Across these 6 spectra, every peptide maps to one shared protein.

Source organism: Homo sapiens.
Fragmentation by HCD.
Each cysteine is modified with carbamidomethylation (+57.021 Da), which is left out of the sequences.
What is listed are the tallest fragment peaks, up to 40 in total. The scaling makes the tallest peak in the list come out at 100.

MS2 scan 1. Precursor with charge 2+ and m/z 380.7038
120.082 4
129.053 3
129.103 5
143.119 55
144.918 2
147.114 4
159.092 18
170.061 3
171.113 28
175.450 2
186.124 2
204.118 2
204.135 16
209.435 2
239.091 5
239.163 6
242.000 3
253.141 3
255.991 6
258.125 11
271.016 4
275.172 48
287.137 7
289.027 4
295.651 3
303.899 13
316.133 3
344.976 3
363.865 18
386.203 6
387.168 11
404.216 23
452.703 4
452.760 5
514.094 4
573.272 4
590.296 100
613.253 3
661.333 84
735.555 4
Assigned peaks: 147.114 [y1]; 204.135 [y2]; 275.172 [y3]; 404.216 [y4]; 590.296 [y5]; 295.651 [y5^2+]; 661.333 [y6]; 171.113 [b2]; 129.103 [y1-18]; 186.124 [y2-18]; 386.203 [y4-18]; 573.272 [y5-17]; 287.137 [y5-17^2+]; 143.119 [a2]; 258.125 [internal-AW]; 316.133 [internal-WE]; 387.168 [internal-AWE]; 159.092 [imm W]
Best match: VAWEAGK (prob. 0.99)

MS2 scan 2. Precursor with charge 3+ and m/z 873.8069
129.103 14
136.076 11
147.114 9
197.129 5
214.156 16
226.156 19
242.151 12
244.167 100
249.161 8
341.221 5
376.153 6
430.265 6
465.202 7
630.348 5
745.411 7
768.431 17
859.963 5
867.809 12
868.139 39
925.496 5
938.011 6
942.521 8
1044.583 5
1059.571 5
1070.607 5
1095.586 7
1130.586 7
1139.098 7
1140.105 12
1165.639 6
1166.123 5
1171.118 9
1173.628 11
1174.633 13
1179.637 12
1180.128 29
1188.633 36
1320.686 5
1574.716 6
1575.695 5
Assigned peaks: 147.114 [y1]; 244.167 [y2]; 430.265 [y4]; 745.411 [y7]; 1173.628 [y11]; 1320.686 [y12]; 1140.105 [y21^2+]; 242.151 [b2]; 341.221 [b3]; 942.521 [b8]; 1070.607 [b9]; 938.011 [b17^2+]; 1095.586 [b20^2+]; 1139.098 [b21^2+]; 1188.633 [b22^2+]; 129.103 [y1-18]; 226.156 [y2-18]; 925.496 [b8-17]; 1130.586 [b21-17^2+]; 1179.637 [b22-18^2+]; 1180.128 [b22-17^2+]; 214.156 [a2]; 867.809 [precursor-18^3+]; 868.139 [precursor-17^3+]; 197.129 [internal-VP]; 1174.633 [y11 isotope]
Best match: QLVTGRTWKGTAFGGWKSVESVPK (prob. 0.99)

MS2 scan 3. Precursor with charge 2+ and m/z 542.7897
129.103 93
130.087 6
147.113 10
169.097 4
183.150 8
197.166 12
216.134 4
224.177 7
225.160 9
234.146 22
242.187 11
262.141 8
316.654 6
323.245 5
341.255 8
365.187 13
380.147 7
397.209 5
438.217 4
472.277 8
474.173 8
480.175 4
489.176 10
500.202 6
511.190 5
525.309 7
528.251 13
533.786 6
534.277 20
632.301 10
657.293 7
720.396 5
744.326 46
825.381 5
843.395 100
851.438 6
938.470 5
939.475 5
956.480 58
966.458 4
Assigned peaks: 147.113 [y1]; 234.146 [y2]; 365.187 [y3]; 528.251 [y4]; 657.293 [y5]; 744.326 [y6]; 843.395 [y7]; 956.480 [y8]; 242.187 [b2]; 341.255 [b3]; 720.396 [b6]; 851.438 [b7]; 938.470 [b8]; 129.103 [y1-18]; 130.087 [y1-17]; 216.134 [y2-18]; 825.381 [y7-18]; 224.177 [b2-18]; 225.160 [b2-17]; 323.245 [b3-18]; 533.786 [precursor-18^2+]; 534.277 [precursor-17^2+]; 380.147 [internal-SEY]; 511.190 [internal-SEYM]; 939.475 [b8 isotope]
Best match: KLVSEYMSK (prob. 0.99)

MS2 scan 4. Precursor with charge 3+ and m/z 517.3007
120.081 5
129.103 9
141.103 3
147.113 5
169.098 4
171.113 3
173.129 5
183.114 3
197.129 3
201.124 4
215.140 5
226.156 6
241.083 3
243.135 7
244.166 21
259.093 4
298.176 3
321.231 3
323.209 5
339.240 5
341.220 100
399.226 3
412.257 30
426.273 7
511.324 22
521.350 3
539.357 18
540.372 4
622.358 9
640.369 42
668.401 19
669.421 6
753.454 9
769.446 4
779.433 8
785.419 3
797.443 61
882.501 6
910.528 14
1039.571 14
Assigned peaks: 147.113 [y1]; 244.166 [y2]; 341.220 [y3]; 171.113 [y3^2+]; 412.257 [y4]; 511.324 [y5]; 640.369 [y6]; 753.454 [y7]; 882.501 [y8]; 226.156 [b2]; 339.240 [b3]; 426.273 [b4]; 539.357 [b5]; 668.401 [b6]; 797.443 [b7]; 399.226 [b7^2+]; 910.528 [b8]; 1039.571 [b9]; 129.103 [y1-18]; 323.209 [y3-18]; 622.358 [y6-18]; 321.231 [b3-18]; 521.350 [b5-18]; 779.433 [b7-18]; 769.446 [a7]; 141.103 [internal-AP-28]; 169.098 [internal-AP]; 173.129 [internal-LS-28]; 183.114 [internal-LS-18]; 201.124 [internal-LS]; 215.140 [internal-IE-28]; 241.083 [internal-EE-18]; 243.135 [internal-IE]; 259.093 [internal-EE]; 298.176 [internal-PLS]
Best match: KPLSIEEIEVAPPK (prob. 0.99)

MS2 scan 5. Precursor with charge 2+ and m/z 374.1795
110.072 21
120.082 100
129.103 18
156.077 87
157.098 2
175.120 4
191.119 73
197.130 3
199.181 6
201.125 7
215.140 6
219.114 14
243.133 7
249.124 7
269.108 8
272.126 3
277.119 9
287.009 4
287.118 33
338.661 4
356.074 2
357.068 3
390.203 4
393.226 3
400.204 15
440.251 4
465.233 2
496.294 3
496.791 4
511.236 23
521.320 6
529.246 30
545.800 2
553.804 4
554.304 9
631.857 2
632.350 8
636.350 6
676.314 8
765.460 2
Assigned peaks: 156.077 [y1]; 287.118 [y2]; 400.204 [y3]; 529.246 [y4]; 676.314 [y5]; 338.661 [y5^2+]; 219.114 [b2]; 269.108 [y2-18]; 511.236 [y4-18]; 191.119 [a2]; 215.140 [internal-EL-28]; 243.133 [internal-EL]; 249.124 [internal-FE-28]; 277.119 [internal-FE]; 390.203 [internal-FEL]; 110.072 [imm H]; 120.082 [imm F]
Best match: AFELMH (prob. 0.98)

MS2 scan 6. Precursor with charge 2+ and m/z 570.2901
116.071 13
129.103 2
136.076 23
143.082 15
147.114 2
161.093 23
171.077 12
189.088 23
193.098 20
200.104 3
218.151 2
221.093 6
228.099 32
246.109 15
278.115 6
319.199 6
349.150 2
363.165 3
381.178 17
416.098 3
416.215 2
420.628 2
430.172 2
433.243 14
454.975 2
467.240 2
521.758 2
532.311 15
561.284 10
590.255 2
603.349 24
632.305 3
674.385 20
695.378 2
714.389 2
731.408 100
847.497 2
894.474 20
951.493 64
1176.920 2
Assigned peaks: 147.114 [y1]; 218.151 [y2]; 319.199 [y3]; 433.243 [y4]; 532.311 [y5]; 603.349 [y6]; 674.385 [y7]; 731.408 [y8]; 894.474 [y9]; 951.493 [y10]; 189.088 [b2]; 246.109 [b3]; 129.103 [y1-18]; 416.215 [y4-17]; 467.240 [y10-18^2+]; 171.077 [b2-18]; 228.099 [b3-18]; 590.255 [b7-18]; 161.093 [a2]; 561.284 [precursor-18^2+]; 143.082 [internal-AA]; 193.098 [internal-GY-28]; 200.104 [internal-GAA]; 221.093 [internal-GY]; 278.115 [internal-GYG]; 349.150 [internal-GYGA]; 363.165 [internal-YGAA]; 136.076 [imm Y]
Best match: STGYGAAVNTAK (prob. 0.99)

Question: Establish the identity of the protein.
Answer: Alcohol dehydrogenase class-3 (ADH5, P11766).

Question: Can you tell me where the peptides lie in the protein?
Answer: VAWEAGK (12-18), KPLSIEEIEVAPPK (18-31), STGYGAAVNTAK (177-188), QLVTGRTWKGTAFGGWKSVESVPK (307-330), KLVSEYMSK (330-338), AFELMH (358-363).

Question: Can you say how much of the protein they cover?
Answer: In residues: 70 of 374, or 19%.